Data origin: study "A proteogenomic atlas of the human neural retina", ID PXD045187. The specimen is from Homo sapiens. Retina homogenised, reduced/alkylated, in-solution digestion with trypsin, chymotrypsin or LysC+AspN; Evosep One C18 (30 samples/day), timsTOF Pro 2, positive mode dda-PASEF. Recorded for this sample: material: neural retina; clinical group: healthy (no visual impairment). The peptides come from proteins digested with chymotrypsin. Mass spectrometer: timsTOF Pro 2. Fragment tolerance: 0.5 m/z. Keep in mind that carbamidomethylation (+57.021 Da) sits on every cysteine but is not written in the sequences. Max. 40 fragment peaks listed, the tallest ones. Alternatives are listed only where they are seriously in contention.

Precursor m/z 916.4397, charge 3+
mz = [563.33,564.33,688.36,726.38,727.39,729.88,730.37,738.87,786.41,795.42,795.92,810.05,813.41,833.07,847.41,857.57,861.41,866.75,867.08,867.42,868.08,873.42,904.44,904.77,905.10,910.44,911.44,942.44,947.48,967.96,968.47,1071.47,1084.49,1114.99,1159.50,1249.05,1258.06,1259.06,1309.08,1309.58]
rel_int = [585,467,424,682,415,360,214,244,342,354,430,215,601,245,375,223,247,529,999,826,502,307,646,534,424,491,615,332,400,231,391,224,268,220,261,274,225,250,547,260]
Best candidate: AKTAFDEAIAELDTLSEESYKDSTL (near certain, 99%)
Theoretical neutral mass: 2746.3073 Da; From protein: 14-3-3 protein zeta/delta (YWHAZ, P63104); Location: 192-216; Taxon: Homo sapiens; Neutral mass: 2746.297 Da
Assignments: y5 (563.33); b13^2+ (688.36); y6 (726.38); y6 13C (727.39); b14^2+ (738.87); b15^2+ (795.42); b22^3+ (810.05); y7 (813.41); prec-18^3+ (910.44); y8 (942.44); b9 (947.48); b18^2+ (968.47); y9 (1071.47); b20-17^2+ or b20-18^2+ (1084.49); y20^2+ (1114.99); b23-18^2+ (1249.05); b23^2+ (1258.06); b24^2+ (1309.08)